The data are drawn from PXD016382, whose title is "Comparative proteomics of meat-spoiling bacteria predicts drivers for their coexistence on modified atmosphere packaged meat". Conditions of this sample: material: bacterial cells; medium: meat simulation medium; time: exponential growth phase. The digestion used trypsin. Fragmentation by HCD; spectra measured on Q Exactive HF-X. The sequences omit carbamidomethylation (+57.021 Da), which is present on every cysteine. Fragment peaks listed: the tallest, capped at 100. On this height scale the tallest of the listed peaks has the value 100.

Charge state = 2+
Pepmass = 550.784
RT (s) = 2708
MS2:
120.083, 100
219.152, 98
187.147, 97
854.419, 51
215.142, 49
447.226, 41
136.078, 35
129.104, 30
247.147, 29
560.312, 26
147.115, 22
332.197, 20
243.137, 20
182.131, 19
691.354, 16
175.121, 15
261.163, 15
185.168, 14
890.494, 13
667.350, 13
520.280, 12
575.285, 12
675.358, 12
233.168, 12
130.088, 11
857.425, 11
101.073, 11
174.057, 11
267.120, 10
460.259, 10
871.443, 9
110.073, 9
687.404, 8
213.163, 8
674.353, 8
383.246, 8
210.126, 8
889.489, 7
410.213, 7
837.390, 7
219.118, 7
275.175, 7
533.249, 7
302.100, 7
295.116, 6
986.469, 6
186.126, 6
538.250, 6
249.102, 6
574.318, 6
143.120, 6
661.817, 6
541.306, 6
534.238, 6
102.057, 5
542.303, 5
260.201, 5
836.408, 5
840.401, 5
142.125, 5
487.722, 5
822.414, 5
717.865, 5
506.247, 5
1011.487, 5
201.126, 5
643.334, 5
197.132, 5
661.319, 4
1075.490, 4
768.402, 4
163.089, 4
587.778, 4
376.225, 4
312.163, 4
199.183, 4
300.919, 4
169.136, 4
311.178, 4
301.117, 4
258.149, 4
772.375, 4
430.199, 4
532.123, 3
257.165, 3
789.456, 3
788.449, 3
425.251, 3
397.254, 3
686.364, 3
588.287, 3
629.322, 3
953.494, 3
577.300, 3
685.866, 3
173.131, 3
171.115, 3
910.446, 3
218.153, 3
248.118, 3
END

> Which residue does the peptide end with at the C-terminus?
Lysine [K].

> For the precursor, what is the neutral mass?
By the relation M = (m/z − 1.00728) × 2, M is 1099.553 Da.

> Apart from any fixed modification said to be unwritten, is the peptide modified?
Yes. Modification list: deamidation on N6.

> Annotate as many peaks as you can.
147.115 -> y1 | 275.175 -> y2 | 332.197 -> y3 | 447.226 -> y4 | 560.312 -> y5 | 691.354 -> y6 | 854.419 -> y7 | 953.494 -> y8 | 247.147 -> b2 | 410.213 -> b3 | 129.104 -> y1-H2O | 130.088 -> y1-NH3 | 257.165 -> y2-H2O | 258.149 -> y2-NH3 | 430.199 -> y4-NH3 | 837.390 -> y7-NH3 | 219.152 -> a2 | 267.120 -> internal YM-CO | 295.116 -> internal YM | 301.117 -> internal N[+0.9840]GQ | 101.073 -> immonium Q | 120.083 -> immonium F | 136.078 -> immonium Y

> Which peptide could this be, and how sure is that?
FVYMIN[+0.9840]GQK
P(correct): 99%
Alternative assignments: none

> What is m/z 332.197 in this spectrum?
It is y3 at m/z 332.197: the last 3 residues (GQK), charge 1+.

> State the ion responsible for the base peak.
Peak at m/z 120.083, assigned immonium F: the immonium ion of phenylalanine.

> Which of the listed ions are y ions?
y1, y2, y3, y4, y5, y6, y7 and y8.

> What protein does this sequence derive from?
LytTR family DNA-binding domain-containing protein (MX635_11760, A0AAW8RC64, Carnobacterium divergens), residues 220 to 228 (not unique: other genes encoding it, 1).